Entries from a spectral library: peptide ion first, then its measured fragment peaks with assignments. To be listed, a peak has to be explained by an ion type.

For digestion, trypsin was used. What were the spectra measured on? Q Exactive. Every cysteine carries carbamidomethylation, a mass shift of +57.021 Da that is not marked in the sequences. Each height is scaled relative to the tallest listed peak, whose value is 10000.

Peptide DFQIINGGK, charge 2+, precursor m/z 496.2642
[729.424]=611 y7
[712.400]=1099 y7-17
[601.367]=2783 y6
[488.283]=2883 y5
[391.161]=914 b3
[375.198]=2429 y4
[358.172]=831 y4-17
[263.102]=1938 b2
[261.156]=1431 y3
[235.108]=10000 a2
[147.113]=986 y1
[130.086]=549 y1-17
[129.102]=2532 y1-18
[120.081]=3535 imm. F
[101.071]=5283 imm. Q
[88.040]=1190 a1
[87.056]=629 imm. N
[86.097]=9541 imm. L/I
[84.081]=2074 imm. K-17
[84.045]=1877 imm. Q-17
P(correct): 0.99

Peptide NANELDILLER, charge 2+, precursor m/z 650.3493
[1114.610]=4526 y9
[1097.582]=1116 y9-17
[1000.569]=3508 y8
[982.556]=676 y8-18
[871.525]=5103 y7
[758.441]=6465 y6
[643.414]=4443 y5
[530.330]=3330 y4
[429.174]=812 b4
[417.246]=2432 y3
[412.146]=635 b4-17
[357.176]=627 int NEL
[315.130]=564 int ANE
[304.162]=1663 y2
[300.130]=1091 b3
[283.104]=1499 b3-17
[244.093]=2446 int NE
[226.083]=1100 int NE-18
[216.098]=923 int NE-28
[186.088]=6860 b2
[175.119]=4131 y1
[169.061]=1157 b2-17
[158.093]=10000 a2
[102.056]=756 imm. E
P(correct): 0.99